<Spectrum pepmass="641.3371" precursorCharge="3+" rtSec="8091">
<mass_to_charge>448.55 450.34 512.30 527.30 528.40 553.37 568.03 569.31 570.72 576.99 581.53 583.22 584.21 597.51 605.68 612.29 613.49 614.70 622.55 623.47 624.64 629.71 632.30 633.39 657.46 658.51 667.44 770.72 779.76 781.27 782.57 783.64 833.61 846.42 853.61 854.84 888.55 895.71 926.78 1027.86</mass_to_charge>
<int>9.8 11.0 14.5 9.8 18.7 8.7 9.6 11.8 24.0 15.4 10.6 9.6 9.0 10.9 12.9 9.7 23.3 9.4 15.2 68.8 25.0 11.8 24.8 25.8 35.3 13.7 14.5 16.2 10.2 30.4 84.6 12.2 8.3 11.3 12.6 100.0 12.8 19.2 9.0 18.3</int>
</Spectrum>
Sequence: TLFPVVLEQLDD(cam)YNAK
Confidence in the match: tentative, 60%
Next best: TLFPVVLEQLD(cam)DYNAK, speculative, 10%
Peak assignments, taking the likeliest candidate: 667.44 y5+; 782.57 y6+; 895.71 y7+; 448.55 y7++; 512.30 y8++; 576.99 y9++; 633.39 y10++; 781.27 y13++; 854.84 y14++; 657.46 b6+; 770.72 b7+; 1027.86 b9+; 658.51 b6+ isotope; 783.64 y6+ isotope

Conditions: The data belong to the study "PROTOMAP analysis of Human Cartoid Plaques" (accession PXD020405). The biological material was derived from Homo sapiens. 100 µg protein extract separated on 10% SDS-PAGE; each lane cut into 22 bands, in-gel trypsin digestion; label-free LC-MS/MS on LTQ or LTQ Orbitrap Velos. Sample details: material: carotid atherosclerotic plaque tissue; clinical group: carotid atherosclerosis; method: SDS-PAGE in-gel tryptic digest, label-free LC-MS/MS; fraction: gel band 1. Cleavage enzyme: trypsin. Fragmentation technique: CID. Expect fragment mass errors of up to 0.5 m/z.